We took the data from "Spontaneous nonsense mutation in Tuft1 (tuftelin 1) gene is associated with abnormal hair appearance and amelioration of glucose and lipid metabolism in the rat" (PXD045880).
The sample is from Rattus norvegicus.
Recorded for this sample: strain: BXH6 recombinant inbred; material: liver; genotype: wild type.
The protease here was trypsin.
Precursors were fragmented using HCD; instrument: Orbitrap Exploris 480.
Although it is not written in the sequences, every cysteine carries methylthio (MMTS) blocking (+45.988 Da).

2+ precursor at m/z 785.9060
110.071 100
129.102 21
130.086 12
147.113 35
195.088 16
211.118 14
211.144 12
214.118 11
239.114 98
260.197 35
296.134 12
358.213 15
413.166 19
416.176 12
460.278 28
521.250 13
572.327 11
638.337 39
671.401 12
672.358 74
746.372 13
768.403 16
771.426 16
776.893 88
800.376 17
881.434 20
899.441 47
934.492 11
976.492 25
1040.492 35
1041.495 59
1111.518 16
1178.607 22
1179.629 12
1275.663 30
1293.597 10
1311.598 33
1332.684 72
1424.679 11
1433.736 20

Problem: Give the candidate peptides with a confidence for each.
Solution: HTGPPFYVPDAELK (99%)

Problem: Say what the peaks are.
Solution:
110.071 imm(H)
129.102 y1-H2O+
130.086 y1-NH3+
147.113 y1+
211.118 a2+
239.114 b2+
260.197 y2+
296.134 b3+
413.166 int. PDAE
460.278 y4+
638.337 y11++
672.358 y6+
771.426 y7+
776.893 prec-H2O++
800.376 b7+
881.434 b8-H2O+
899.441 b8+
934.492 y8+
1111.518 b10+
1178.607 y10+
1275.663 y11+
1293.597 b12-H2O+
1311.598 b12+
1332.684 y12+
1424.679 b13+
1433.736 y13+

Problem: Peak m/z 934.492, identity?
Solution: The ion at m/z 934.492 is y8+, corresponding to the last 8 residues (YVPDAELK), charge 1+.